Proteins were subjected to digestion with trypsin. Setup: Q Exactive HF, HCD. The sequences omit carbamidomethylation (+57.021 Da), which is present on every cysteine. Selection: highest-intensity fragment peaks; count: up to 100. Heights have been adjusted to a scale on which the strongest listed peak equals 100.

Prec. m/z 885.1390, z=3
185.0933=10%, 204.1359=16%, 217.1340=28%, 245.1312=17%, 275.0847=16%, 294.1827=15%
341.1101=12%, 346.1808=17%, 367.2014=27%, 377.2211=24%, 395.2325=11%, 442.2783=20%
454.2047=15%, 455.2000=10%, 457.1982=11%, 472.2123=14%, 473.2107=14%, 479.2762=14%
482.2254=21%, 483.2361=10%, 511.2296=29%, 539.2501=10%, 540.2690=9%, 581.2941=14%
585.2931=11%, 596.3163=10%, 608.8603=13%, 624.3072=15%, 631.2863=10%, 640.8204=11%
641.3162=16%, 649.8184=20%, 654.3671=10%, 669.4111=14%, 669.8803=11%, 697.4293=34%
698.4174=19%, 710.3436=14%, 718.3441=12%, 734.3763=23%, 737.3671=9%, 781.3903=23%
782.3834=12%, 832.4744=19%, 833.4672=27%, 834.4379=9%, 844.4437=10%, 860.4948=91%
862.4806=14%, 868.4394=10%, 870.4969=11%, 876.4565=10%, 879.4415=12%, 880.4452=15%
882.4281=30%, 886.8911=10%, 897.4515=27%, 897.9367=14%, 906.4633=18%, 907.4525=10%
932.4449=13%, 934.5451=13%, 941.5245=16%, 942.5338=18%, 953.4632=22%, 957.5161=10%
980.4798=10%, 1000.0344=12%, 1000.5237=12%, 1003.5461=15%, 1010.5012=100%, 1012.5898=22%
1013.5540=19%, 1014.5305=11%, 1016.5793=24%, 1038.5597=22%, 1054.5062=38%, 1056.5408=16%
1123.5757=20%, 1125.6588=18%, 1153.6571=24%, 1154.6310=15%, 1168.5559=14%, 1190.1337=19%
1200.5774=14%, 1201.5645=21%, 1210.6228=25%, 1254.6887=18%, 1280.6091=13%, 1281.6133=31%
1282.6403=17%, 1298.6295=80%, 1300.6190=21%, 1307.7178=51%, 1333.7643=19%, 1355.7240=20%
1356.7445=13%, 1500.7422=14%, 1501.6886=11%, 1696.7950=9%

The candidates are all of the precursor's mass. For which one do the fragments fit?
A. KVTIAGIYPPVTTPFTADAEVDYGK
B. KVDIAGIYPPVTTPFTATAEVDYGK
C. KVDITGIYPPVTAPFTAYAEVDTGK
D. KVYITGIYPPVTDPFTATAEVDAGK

KVDIAGIYPPVTTPFTATAEVDYGK, listed as B. Ion types: b and y; matched: 5 for A, 18 for B, 8 for C and 1 for D.

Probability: 99%
Marked peaks: 204.14 = y2; 294.18 = int(PPV); 367.20 = y3; 395.23 = int(PPVT); 479.28 = b9++; 482.23 = y4; 581.29 = y5; 640.82 = y12-H2O++; 641.32 = y12-NH3++; 649.82 = y12++; 669.88 = b13-NH3++; 697.43 = b7; 710.34 = y6; 860.49 = b8; 879.44 = precursor-NH3+++; 882.43 = y8; 897.45 = y17++; 953.46 = y9; 1054.51 = y10; 1153.66 = b11; 1201.56 = y11; 1254.69 = b12; 1280.61 = y12-H2O; 1281.61 = y12-NH3; 1298.63 = y12; 1500.74 = y14